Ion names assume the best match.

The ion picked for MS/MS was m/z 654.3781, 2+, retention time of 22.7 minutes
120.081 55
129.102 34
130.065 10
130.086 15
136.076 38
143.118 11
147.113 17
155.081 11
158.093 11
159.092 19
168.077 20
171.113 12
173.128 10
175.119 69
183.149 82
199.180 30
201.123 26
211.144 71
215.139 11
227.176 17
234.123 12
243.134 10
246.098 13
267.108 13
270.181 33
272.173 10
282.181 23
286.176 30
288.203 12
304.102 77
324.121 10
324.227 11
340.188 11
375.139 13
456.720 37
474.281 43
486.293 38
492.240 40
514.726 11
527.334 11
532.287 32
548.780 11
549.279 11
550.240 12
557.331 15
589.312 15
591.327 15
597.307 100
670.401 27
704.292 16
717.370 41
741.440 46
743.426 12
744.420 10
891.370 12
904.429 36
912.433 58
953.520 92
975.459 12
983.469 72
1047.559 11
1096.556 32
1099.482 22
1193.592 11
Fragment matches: 175.119 [y1], 670.401 [y5], 741.440 [y6], 953.520 [y8], 227.176 [b2], 158.093 [y1-17], 532.287 [y9-18^2], 199.180 [a2], 282.181 [int. APL], 159.092 [imm. W]
Best match: ILQPDAPLWVR
Confidence: high
Theoretical neutral mass: 1306.7398 Da; Bond coverage: 5 of 10; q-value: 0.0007; Precursor neutral mass: 1306.742 Da; Order taken from the database: P4-D5, P7-V10

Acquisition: The biological material was derived from Mus musculus. The sample: material: bone marrow-derived macrophages; genotype: Asc knockout; treatment: LPS plus ATP; dose: LPS 500 ng/mL, ATP 5 mM; extract: anti-ASC immunoprecipitation. Proteins were proteolysed with trypsin. Spectra were acquired by HCD fragmentation; the instrument was Q Exactive HF.